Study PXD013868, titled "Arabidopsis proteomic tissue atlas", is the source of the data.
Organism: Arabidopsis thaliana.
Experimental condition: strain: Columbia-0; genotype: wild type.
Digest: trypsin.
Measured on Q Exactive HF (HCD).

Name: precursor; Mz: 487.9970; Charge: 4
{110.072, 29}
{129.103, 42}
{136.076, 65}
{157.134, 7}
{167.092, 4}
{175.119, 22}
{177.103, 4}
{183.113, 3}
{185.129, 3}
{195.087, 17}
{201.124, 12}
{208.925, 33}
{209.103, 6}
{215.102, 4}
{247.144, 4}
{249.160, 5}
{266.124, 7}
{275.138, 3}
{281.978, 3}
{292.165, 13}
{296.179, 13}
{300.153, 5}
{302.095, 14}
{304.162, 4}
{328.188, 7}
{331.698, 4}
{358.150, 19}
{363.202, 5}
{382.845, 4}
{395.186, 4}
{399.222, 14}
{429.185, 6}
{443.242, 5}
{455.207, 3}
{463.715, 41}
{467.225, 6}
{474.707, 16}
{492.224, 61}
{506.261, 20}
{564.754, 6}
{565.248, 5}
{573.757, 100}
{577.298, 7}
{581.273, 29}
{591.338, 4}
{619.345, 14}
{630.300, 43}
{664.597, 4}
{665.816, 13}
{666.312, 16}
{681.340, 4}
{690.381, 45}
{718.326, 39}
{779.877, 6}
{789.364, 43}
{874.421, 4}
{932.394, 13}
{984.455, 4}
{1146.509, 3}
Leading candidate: YKVDIAIYGHAHNYER
Confidence: secure, 99%
Other candidates: none
Chemical formula: C89H129N25O25; Calculated mass: 1947.9591 Da; Precursor mass error: -0.1 ppm; Share of listed intensity explained: 78%; Bond coverage: 14 of 15; Order not fixed by the main ion series: Y1-K2
Assigned peaks: Imm-H (110.07) | Imm-Y (136.08) | int. IA-CO (157.13) | int. GH-CO (167.09) | y1 (175.12) | int. IA (185.13) | int. GH (195.09) | int. HA (209.10) | int. VD (215.10) | int. GHA (266.12) | b2-NH3 (275.14) | b2 (292.17) | int. DIA (300.15) | y2 (304.16) | int. VDI (328.19) | int. YGH (358.15) | y9(3+) (382.85) | y6(2+) (395.19) | int. VDIA (399.22) | y7-NH3(2+) (455.21) | y7(2+) (463.72) | y3 (467.23) | y8(2+) (492.22) | b4 (506.26) | y9-H2O(2+) (564.75) | y9-NH3(2+) (565.25) | y9(2+) (573.76) | y4 (581.27) | b5 (619.35) | y10(2+) (630.30) | y11(2+) (665.82) | y11(2+)+i (666.31) | b6 (690.38) | y5 (718.33) | y13(2+) (779.88) | y6 (789.36) | y9 (1146.51)